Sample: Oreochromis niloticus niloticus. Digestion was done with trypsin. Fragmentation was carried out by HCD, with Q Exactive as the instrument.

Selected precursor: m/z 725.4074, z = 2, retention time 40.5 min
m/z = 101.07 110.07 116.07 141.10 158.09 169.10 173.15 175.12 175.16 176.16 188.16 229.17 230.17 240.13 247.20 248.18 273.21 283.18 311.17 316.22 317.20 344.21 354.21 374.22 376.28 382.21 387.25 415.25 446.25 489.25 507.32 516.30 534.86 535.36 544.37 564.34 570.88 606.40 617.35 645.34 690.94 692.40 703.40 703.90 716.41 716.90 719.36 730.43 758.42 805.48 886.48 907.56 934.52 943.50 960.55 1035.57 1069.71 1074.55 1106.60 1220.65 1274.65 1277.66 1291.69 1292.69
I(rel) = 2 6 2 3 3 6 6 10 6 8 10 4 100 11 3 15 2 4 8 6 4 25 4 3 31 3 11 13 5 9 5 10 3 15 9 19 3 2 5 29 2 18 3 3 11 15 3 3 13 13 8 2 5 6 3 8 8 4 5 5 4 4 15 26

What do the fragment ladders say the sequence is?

In neutral form, the 2+ precursor at m/z 725.4074 has a mass of 1448.800 Da.

y ions read from the C-terminal end; the starting point is water plus a proton (19.018):
y1 376.28: +357.26 = K(+229.16)
y2 507.32: +131.04 = M
y3 564.34: +57.02 = G
y4 692.40: +128.06 = Q
y5 805.48: +113.08 = L/I
y6 934.52: +129.04 = E
y7 1035.57: +101.05 = T
y8 1106.60: +71.03 = A
Mass difference, last y ion to MH+: 343.21 = N with the terminal +229.16

b-ion series, N-terminus onward, starting at 1.007 (a proton):
b1 344.21: +343.20 = N with the terminal +229.16
b2 415.25: +71.04 = A
b3 516.30: +101.05 = T
b4 645.34: +129.04 = E
b5 758.42: +113.08 = L/I
b6 886.48: +128.06 = Q
b7 943.50: +57.02 = G
b8 1074.55: +131.05 = M
Step from the last b ion to MH+ less water: 357.25 = K(+229.16)

The matching peptide is [TMT6plex]-NATEIQGMK[TMT6plex]; 1448.806 Da is its calculated mass. These steps cannot tell L from I.

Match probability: 99%
Fragment annotation: 101.07 = imm(Q), 230.17 = cleaved tag, 316.22 = a1, 344.21 = b1, 376.28 = y1, 387.25 = a2, 415.25 = b2, 507.32 = y2, 516.30 = b3, 564.34 = y3, 617.35 = a4, 645.34 = b4, 692.40 = y4, 716.41 = p-H2O++, 716.90 = p-NH3++, 730.43 = a5, 758.42 = b5, 805.48 = y5, 886.48 = b6, 934.52 = y6, 943.50 = b7, 1035.57 = y7, 1074.55 = b8, 1106.60 = y8